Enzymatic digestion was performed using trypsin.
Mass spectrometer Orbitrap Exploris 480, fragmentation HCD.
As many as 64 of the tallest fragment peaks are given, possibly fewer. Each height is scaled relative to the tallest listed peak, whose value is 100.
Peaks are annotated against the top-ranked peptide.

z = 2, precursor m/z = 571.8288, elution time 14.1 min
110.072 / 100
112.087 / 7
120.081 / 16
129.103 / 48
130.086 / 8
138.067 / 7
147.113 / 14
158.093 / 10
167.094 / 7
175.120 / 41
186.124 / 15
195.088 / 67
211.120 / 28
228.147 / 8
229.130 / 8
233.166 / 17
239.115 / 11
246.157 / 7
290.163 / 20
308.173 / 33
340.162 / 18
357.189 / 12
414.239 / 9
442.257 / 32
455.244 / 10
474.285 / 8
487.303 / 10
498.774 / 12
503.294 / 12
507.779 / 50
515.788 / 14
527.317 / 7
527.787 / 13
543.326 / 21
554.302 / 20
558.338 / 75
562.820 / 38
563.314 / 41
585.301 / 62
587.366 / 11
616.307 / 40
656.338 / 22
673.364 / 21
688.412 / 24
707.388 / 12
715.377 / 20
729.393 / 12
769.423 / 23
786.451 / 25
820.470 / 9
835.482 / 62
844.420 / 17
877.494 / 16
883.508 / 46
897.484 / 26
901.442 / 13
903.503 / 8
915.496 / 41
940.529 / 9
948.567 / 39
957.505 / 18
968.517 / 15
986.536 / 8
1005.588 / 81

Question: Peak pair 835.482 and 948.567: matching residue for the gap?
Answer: Observed 113.085, residue mass 113.084, matched to leucine or isoleucine (L/I).

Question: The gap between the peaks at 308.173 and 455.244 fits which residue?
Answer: Spacing 147.071 -> phenylalanine (F), residue mass 147.068.

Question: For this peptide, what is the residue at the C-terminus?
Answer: The residue is lysine (K).

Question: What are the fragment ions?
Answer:
ion	m/z
H immonium	110.072
R-17 immonium	112.087
F immonium	120.081
y1-18	129.103
y1-17	130.086
y1	147.113
a2	167.094
b2	195.088
b3-18	290.163
b3	308.173
b4	455.244
y4	474.285
b9^2	498.774
y9^2	503.294
p-18^2	562.820
p-17^2	563.314
y5	587.366
y6	688.412
y7	835.482
y8	948.567
y9	1005.588

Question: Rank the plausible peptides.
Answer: HGIFTLNGRK [high, 99%]
Another precursor seems to contribute: ARELDALQAR (2+, m/z 571.82): y1 175.120, b2 228.147, y2 246.157, b3 357.189, y4 487.303, y5 558.338, b5 585.301, b6 656.338, y6 673.364, b7 769.423, y7 786.451, b8 897.484, y8 915.496, b9 968.517